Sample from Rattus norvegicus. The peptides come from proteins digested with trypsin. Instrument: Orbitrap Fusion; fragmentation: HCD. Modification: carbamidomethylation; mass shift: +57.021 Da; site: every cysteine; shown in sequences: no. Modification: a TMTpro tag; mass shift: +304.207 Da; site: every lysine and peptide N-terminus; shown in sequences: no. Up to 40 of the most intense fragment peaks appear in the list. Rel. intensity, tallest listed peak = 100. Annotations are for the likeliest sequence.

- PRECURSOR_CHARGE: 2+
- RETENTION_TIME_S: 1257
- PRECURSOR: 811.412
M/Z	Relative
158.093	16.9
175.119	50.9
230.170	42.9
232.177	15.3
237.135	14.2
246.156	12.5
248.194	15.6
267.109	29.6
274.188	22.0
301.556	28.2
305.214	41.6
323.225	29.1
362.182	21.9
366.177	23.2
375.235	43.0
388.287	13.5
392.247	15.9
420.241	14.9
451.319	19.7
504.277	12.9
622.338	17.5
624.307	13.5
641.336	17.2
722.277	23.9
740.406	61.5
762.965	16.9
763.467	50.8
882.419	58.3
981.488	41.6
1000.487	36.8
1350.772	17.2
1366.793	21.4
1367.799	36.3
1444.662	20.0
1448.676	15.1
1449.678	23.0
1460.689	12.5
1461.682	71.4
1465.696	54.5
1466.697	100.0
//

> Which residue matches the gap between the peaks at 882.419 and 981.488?
The residue matching the gap of 99.069 is valine (V), residue mass 99.068.

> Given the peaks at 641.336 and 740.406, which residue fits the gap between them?
The peaks are 99.070 apart, matching valine (V) with residue mass 99.068.

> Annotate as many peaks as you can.
740.406 = y6 | 882.419 = b5 | 175.119 = y1 | 375.235 = y3 | 305.214 = whole tag | 981.488 = b6 | 1000.487 = y8 | 366.177 = internal EVH | 622.338 = b3 | 641.336 = y5 | 158.093 = y1-NH3 | 392.247 = b1 | 504.277 = y4

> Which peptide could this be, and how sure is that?
STEMEVHELSR
Chance of being right: 99%
Next best: n/a

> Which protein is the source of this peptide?
Phosphatase and actin regulator 1 (Phactr1, P62024), residues 562 to 572.